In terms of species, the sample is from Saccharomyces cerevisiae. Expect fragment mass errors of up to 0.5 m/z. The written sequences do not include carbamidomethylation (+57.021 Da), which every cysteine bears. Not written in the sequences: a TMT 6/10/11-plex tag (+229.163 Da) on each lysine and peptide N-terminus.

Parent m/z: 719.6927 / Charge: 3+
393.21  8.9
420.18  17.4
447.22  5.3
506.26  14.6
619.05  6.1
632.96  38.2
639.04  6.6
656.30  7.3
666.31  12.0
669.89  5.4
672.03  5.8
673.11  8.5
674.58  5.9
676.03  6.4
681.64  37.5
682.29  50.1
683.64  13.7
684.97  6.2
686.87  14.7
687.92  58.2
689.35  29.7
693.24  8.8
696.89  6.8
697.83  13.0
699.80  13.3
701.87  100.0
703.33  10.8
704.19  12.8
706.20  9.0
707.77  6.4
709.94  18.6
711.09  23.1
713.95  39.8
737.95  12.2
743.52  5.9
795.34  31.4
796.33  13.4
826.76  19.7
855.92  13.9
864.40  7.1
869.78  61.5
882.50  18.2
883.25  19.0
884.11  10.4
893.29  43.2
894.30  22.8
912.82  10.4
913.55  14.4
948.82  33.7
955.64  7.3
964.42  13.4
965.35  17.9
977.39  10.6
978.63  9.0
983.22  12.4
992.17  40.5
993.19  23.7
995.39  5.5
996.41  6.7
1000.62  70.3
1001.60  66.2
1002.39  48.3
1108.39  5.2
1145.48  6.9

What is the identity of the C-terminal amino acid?
R, arginine.

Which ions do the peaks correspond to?
y4 420.18; y8 893.29; y8 2+ 447.22; y12 2+ 682.29; y14 2+ 826.76; y15 2+ 883.25; b1 393.21; b2 506.26; b3 666.31; b4 795.34; b5 882.50; b6 995.39; b7 1108.39; b8 2+ 632.96; b12 2+ 869.78; b13 2+ 912.82; b14 2+ 948.82; b15 2+ 992.17; y10-NH3 1145.48; b5-H2O 864.40; b6-H2O 977.39; precursor-H2O 3+ 713.95; y8 isotope 894.30

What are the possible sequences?
YLCESIIRPCSESASR, 99%

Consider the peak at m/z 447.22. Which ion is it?
For m/z 447.22, the assignment is y8 2+: the last 8 residues (PCSESASR), charge 2+.

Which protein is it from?
5'-deoxynucleotidase YGK1 (YGK1, P53144), residues 120 to 135.

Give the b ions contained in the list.
b1, b2, b3, b4, b5, b6, b7, b8, b12, b13, b14 and b15.